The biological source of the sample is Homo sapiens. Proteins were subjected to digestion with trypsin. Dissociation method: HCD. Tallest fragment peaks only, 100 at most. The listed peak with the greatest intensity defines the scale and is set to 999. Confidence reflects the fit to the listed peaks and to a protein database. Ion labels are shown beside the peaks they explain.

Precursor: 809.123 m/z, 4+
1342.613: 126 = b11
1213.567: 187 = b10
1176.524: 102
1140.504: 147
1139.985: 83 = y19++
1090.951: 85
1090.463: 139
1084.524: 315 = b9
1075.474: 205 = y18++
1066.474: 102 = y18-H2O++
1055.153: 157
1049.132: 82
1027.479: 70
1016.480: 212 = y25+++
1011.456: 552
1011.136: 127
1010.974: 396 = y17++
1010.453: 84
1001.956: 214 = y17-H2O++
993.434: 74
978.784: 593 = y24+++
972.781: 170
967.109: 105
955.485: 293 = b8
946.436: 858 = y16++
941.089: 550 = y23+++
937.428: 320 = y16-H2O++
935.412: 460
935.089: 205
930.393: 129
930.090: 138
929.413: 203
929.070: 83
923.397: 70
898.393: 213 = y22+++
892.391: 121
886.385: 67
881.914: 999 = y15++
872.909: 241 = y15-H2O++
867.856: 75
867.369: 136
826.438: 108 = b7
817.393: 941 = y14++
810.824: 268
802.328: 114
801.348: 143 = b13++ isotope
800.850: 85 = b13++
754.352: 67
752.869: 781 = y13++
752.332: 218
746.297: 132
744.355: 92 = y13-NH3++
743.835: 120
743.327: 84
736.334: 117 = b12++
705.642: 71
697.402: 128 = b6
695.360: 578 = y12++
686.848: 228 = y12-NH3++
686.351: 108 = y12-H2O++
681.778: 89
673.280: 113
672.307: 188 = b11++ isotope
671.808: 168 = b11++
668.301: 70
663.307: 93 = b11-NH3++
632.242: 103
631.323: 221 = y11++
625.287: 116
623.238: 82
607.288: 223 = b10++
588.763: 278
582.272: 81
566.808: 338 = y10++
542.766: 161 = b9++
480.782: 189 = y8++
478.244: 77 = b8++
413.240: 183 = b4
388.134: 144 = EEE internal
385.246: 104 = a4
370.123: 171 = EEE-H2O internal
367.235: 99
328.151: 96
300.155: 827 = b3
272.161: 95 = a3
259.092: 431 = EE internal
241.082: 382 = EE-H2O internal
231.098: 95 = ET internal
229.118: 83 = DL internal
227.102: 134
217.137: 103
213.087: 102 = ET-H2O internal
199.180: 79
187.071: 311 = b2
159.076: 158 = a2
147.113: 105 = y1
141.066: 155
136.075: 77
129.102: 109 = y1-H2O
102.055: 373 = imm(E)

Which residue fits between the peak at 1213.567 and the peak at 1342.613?
Spacing 129.046 -> glutamate (E), residue mass 129.043.

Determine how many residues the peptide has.
27 residues long.

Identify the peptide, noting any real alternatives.
ADLLQREEEEEEEEDQEGDRETTIRGK - firm, 99%

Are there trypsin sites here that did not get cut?
Missed sites: 3, after R6, R20 and R25.

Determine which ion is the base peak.
m/z 881.914 is due to y15++, that is, the last 15 residues (EEDQEGDRETTIRGK), charge 2+.

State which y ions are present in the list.
y1, y8, y10, y11, y12, y13, y14, y15, y16, y17, y18, y19, y22, y23, y24 and y25.